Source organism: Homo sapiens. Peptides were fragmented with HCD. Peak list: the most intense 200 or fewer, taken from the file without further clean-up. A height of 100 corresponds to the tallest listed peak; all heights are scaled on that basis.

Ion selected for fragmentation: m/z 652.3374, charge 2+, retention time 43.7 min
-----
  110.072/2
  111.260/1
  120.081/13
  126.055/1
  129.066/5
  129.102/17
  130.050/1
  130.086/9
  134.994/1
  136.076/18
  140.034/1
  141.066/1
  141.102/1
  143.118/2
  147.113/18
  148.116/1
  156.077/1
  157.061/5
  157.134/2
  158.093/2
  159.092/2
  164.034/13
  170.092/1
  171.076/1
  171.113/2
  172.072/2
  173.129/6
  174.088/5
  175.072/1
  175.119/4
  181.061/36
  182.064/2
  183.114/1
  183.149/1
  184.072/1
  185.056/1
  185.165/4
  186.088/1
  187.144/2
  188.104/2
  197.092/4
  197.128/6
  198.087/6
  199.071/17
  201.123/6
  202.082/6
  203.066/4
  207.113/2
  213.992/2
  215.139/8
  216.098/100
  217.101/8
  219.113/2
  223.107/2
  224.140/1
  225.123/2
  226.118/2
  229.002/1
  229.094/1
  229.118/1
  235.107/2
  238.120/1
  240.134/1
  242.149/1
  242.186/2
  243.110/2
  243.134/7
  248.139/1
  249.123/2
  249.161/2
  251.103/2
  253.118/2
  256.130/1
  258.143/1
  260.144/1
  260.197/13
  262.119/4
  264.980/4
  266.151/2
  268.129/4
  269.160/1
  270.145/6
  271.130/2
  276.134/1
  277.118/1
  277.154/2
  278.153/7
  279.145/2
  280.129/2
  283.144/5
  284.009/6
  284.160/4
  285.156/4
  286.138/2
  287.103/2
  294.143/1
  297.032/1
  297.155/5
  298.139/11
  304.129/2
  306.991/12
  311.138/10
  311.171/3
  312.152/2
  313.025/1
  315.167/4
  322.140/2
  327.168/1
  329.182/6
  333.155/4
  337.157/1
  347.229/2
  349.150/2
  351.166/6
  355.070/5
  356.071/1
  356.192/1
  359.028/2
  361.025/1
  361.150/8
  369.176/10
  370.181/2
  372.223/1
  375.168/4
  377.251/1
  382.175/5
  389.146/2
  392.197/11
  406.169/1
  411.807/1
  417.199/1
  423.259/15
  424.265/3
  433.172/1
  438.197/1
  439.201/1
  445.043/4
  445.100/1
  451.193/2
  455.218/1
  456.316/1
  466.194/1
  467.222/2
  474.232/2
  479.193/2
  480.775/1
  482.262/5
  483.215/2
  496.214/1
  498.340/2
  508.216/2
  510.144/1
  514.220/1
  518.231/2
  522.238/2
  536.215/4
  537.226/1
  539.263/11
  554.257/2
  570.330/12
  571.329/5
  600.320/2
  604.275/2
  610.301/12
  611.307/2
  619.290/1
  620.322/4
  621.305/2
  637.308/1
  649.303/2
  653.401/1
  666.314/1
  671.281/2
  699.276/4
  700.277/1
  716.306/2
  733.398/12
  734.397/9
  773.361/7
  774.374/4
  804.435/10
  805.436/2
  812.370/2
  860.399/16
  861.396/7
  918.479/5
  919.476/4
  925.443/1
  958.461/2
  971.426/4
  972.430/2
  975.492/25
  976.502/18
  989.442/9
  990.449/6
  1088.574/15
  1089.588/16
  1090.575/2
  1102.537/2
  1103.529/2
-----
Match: SQLGNAYFYLK [0.99]
Mods: none
Error: -0.5 ppm
Matched intensity: 47%
Species: Homo sapiens
Neutral mass: 1302.660 Da
Order taken from the database: S1-Q2
Annotation: 147.113 (y1), 260.197 (y2), 423.259 (y3), 570.330 (y4), 733.398 (y5), 804.435 (y6), 918.479 (y7), 975.492 (y8), 1088.574 (y9), 216.098 (b2), 329.182 (b3), 129.102 (y1-H2O), 130.086 (y1-NH3), 242.186 (y2-H2O), 958.461 (y8-NH3), 198.087 (b2-H2O), 199.071 (b2-NH3), 311.171 (b3-H2O), 312.152 (b3-NH3), 369.176 (b4-NH3), 483.215 (b5-NH3), 554.257 (b6-NH3), 188.104 (a2), 143.118 (LG-CO internal), 158.093 (NA-CO internal), 171.113 (LG internal), 172.072 (GN internal), 186.088 (NA internal), 207.113 (AY-CO internal), 235.107 (AY internal), 242.149 (QL internal), 243.110 (GNA internal), 249.161 (YL-CO internal), 277.154 (YL internal), 283.144 (YF-CO internal), 285.156 (LGN internal), 311.138 (YF internal), 349.150 (NAY internal), 356.192 (LGNA internal), 382.175 (AYF internal), 406.169 (GNAY internal), 120.081 (imm(F)), 136.076 (imm(Y)), 148.116 (y1 13C), 217.101 (b2 13C), 370.181 (b4-NH3 13C), 424.265 (y3 13C), 571.329 (y4 13C), 734.397 (y5 13C), 805.436 (y6 13C), 919.476 (y7 13C), 976.502 (y8 13C)